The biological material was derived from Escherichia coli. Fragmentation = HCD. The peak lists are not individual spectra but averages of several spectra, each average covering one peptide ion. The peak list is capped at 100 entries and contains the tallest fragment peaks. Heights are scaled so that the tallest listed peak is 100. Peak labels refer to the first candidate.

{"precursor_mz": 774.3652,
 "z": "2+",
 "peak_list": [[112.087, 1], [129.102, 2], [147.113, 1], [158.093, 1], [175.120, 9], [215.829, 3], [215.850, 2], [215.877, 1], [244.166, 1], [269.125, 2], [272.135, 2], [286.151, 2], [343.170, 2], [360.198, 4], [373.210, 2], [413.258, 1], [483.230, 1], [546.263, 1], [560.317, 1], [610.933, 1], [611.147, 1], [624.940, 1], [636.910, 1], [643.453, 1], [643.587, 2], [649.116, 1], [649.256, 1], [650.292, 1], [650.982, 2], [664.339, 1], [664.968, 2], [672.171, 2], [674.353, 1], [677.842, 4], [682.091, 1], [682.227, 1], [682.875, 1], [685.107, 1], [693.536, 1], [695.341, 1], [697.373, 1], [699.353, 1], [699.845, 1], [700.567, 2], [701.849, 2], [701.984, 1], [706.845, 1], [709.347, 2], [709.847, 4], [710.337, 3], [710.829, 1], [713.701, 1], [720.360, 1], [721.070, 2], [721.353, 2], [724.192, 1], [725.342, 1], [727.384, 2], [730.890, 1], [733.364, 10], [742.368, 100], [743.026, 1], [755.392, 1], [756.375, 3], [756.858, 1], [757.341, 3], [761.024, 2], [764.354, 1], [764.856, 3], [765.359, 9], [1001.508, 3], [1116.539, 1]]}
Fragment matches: 175.120: y1, 360.198: y3, 560.317: y5, 674.353: y6, 1001.508: y9, 709.847: y12^2, 286.151: b2, 158.093: y1-NH3, 272.135: y2-NH3, 343.170: y3-NH3, 677.842: y12-CH4SO^2, 269.125: b2-NH3, 483.230: b4-CH4SO, 742.368: prec-CH4SO^2, 765.359: prec-H2O^2, 112.087: imm R-NH3, 710.337: y12^2 M+1, 710.829: y12^2 M+2
Candidates:
1. ERM(ox)NPETNSIANR | high, 99%
Modifications: oxidation on M3 | Matched intensity: 62% | Source protein: NADH-quinone oxidoreductase subunit A (nuoA, P0AFC3) | Stretches of unproven order: M3-N4, P5-T7, S9-I10, A11-N12